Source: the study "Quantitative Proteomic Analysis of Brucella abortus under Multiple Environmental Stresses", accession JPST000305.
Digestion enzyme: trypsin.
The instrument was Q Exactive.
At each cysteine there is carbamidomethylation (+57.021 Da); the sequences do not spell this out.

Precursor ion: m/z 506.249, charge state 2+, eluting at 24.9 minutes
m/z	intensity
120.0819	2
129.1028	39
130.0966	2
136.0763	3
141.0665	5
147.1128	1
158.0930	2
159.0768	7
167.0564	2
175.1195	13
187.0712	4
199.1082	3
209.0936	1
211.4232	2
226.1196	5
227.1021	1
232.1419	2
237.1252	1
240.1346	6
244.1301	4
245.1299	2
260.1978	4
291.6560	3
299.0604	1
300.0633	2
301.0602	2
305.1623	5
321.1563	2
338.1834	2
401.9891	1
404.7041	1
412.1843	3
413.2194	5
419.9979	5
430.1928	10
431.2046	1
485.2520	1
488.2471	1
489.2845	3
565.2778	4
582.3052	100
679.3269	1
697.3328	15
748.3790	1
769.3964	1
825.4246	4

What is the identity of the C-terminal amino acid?
Arginine (R)

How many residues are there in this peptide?
8 residues.

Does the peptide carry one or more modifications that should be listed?
No modifications to list.

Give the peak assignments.
y1 (175.1195) | y2 (338.1834) | y3 (485.2520) | y4 (582.3052) | y4^2 (291.6560) | y5 (697.3328) | y6 (825.4246) | y6^2 (413.2194) | b2 (187.0712) | b4 (430.1928) | y1-17 (158.0930) | y2-17 (321.1563) | y4-17 (565.2778) | y5-18 (679.3269) | y6-17^2 (404.7041) | b4-18 (412.1843) | a2 (159.0768) | internal KD (244.1301) | internal PF (245.1299) | imm. F (120.0819) | imm. Y (136.0763)

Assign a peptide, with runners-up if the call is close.
GEKDPFYR (confidence 99%)

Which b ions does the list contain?
b2 and b4.

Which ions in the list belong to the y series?
y1, y2, y3, y4, y5 and y6.

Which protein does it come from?
Cytoplasmic protein (BruAb1_1722, Q57BE3), residues 68 to 75.

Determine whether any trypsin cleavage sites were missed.
Missed cleavage count: 1; located after K3.